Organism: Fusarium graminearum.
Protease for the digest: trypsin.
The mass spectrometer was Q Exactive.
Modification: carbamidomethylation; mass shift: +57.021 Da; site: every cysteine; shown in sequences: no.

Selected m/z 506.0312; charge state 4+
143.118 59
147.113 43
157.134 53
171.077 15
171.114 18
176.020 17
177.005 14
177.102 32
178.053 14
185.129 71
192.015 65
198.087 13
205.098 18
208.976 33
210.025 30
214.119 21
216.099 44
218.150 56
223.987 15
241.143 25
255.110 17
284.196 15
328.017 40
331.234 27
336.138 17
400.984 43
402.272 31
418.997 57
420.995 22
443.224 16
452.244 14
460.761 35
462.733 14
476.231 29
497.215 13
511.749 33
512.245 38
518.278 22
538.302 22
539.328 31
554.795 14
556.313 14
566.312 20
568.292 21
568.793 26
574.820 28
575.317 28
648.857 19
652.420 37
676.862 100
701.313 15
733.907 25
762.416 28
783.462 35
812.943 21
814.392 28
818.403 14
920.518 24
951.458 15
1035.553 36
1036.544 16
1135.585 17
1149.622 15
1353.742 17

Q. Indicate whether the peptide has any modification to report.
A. No modifications to list.

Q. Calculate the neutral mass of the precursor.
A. That works out to 2020.096 Da: (m/z − 1.00728) × 4.

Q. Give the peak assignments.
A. y1 +K (147.113) | y2 +A (218.150) | y3 +L (331.234) | y4 +A (402.272) | y5 +H (539.328) | y6 +L (652.420) | y7 +M (783.462) | y8 +H (920.518) | y8 2+ (460.761) | y9 +D (1035.553) | y9 2+ (518.278) | y10 2+ +L (574.820) | y12 2+ +GF (676.862) | b2 +IA (185.129) | b3 +V (284.196) | b6 +NTG (556.313) | y8-NH3 2+ (452.244) | y10-NH3 2+ (566.312) | b6-H2O (538.302) | a2 (157.134) | y10 2+ isotope (575.317)

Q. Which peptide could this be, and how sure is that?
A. IAVNTGIGFLDHMLHALAK
How sure: 99%

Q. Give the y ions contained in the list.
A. y1, y2, y3, y4, y5, y6, y7, y8, y9, y10 and y12.

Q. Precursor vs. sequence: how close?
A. Theoretical m/z 506.0305; mass error +1.4 ppm.